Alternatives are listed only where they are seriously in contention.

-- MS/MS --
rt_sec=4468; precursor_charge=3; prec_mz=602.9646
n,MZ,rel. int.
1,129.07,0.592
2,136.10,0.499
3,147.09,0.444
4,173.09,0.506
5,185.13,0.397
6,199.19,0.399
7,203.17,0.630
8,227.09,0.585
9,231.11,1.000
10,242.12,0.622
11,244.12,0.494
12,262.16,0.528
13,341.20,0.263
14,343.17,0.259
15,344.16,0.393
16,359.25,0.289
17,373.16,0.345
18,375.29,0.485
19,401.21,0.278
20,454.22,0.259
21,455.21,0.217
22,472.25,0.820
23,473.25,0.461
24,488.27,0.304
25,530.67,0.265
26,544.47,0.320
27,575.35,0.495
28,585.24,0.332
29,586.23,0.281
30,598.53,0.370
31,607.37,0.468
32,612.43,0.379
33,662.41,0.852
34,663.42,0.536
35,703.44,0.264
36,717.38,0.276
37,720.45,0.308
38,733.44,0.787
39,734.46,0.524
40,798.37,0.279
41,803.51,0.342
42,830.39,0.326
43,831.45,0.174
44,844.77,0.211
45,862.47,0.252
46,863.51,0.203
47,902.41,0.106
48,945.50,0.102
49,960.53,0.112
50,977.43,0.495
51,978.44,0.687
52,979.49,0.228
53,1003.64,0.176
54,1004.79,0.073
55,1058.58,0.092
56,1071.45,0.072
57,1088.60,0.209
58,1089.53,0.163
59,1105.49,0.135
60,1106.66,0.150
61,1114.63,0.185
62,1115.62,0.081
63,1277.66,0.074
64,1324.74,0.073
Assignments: 129.07 [y1-H2O] | 147.09 [y1] | 203.17 [a2] | 231.11 [b2] | 262.16 [y2] | 344.16 [b3] | 375.29 [y3] | 454.22 [b4-H2O] | 472.25 [b4] | 488.27 [y4] | 575.35 [y5] | 585.24 [b5-H2O] | 662.41 [y6] | 733.44 [y7] | 830.39 [b7] | 831.45 [b7 isotope] | 862.47 [y8] | 945.50 [b8] | 977.43 [y9] | 1105.49 [y10]
Call: TELQMVQDEASSLLDK
How sure: confident
Other contenders: none found
Modified residues: none | Chemical formula: C75H127N19O30S | Calculated mass: 1805.8717 Da | Intensity explained: 42% | Protein's organism: Mus musculus

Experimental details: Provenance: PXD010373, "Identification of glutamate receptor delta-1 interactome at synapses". Taxon: Mus musculus. Experimental condition: strain: Swiss; material: brain synaptic membrane fraction; time: postnatal day 15; extract: immunoprecipitation, on-bead tryptic digest. Proteins were subjected to digestion with trypsin. Peptides were fragmented with HCD and the spectra were recorded on Orbitrap Fusion Lumos. MS2 resolution: low (0.5 m/z tolerance).